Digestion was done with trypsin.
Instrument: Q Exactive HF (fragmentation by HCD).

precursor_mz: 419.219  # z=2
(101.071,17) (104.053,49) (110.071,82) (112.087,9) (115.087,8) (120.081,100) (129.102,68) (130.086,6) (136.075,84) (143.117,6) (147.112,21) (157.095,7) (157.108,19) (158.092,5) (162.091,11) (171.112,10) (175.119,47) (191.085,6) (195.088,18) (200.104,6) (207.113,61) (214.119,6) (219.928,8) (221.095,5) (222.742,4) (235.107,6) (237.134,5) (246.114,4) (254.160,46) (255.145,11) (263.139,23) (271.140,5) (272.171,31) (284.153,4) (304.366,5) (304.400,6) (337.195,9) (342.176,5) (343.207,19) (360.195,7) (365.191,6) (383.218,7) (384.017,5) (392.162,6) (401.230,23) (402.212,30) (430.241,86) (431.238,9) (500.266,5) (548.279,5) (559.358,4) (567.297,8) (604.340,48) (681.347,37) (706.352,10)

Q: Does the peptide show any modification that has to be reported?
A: Yes. Reportable: carbamylation on the N-terminus.

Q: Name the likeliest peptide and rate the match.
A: [Carbamyl]-LGGHSAPR
Confidence in the match: 0.90

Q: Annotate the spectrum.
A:
110.07	immonium H
112.09	immonium R-NH3
129.10	a(1)
157.10	b(1)
157.11	y(1)-H2O
158.09	y(1)-NH3
175.12	y(1)
195.09	internal GH
207.11	y(4)-NH3++
214.12	b(2)
254.16	y(2)-H2O
255.15	y(2)-NH3
271.14	b(3)
272.17	y(2)
284.15	y(5)++
343.21	y(3)
430.24	y(4)
567.30	y(5)
681.35	y(7)

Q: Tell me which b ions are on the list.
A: b1, b2 and b3.

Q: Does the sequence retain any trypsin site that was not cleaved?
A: Zero.